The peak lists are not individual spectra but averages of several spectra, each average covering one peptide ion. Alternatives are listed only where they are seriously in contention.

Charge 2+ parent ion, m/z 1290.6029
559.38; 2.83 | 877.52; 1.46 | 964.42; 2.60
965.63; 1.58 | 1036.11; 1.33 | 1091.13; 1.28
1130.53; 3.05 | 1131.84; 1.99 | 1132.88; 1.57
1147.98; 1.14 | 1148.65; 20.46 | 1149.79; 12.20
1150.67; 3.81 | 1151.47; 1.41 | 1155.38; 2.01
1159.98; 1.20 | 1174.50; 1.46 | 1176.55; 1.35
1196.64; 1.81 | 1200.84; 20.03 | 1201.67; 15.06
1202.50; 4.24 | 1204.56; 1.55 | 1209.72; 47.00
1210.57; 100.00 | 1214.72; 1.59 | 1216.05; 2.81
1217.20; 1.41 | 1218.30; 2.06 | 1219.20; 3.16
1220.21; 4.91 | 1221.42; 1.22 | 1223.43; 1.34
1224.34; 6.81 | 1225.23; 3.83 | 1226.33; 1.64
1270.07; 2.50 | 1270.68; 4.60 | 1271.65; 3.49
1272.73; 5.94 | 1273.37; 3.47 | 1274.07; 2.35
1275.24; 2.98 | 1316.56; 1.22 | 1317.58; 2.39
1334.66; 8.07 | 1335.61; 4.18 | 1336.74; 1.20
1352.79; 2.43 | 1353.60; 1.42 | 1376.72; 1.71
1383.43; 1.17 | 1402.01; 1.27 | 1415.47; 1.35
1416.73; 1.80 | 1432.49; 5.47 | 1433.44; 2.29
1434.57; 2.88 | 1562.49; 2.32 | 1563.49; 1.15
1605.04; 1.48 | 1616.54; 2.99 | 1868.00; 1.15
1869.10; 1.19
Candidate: [+42.0106]-M[+15.9949]IS[+79.9663]RSYTNLLDLASGNFPVMGR, weak, 40%; alternatively [+42.0106]-M[+15.9949]ISRS[+79.9663]YTNLLDLASGNFPVMGR, weak, 40%; alternatively [+42.0106]-M[+15.9949]ISRSYT[+79.9663]NLLDLASGNFPVMGR, very weak, 5%
The doubt is over which residue is modified.
Annotation (best match): 559.38 is y5 | 964.42 is y9 | 1148.65 is y11 | 1149.79 is y11 iso1 | 1317.58 is b10 | 1334.66 is b11-H3PO4 | 1335.61 is b11-H3PO4 iso1 | 1432.49 is b11 | 1433.44 is b11 iso1 | 1616.54 is b13

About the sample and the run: The sample comes from Arabidopsis thaliana. Peptide fragmentation: CID. Fragment m/z values are accurate only to about 0.5.